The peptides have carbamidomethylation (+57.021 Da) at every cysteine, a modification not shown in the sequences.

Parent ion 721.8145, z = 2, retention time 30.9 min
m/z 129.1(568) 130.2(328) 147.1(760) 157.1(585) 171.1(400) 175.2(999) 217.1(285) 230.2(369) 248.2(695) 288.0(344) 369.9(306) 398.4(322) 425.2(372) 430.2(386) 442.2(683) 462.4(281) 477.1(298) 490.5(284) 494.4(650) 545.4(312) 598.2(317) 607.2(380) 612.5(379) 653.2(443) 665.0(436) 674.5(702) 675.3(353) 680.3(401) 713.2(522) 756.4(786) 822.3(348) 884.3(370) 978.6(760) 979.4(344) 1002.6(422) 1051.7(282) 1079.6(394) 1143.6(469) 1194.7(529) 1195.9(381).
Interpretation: IADTGTQFDGM(+15.99)DR
Confidence: high
Other possibilities: none close
Mass error: +0.1 ppm | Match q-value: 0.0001 | Precursor neutral mass: 1441.614 Da
Fragment ions: y1 = 175.2, y6 = 756.4, y4 = 494.4, a2 or y1-H2O = 157.1, precursor-H2O²⁺ = 713.2, y10 = 1143.6, y7 = 884.3, y4-NH3 = 477.1

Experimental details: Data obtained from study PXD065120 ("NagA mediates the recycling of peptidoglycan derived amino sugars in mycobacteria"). Taxon: Mycolicibacterium smegmatis. The sample: material: whole cells; medium: Middlebrook 7H9; time: mid-exponential phase (OD600 0.8); genotype: wild type. Proteins were digested with trypsin. The instrument was Orbitrap Fusion. Expect fragment mass errors of up to 0.5 m/z.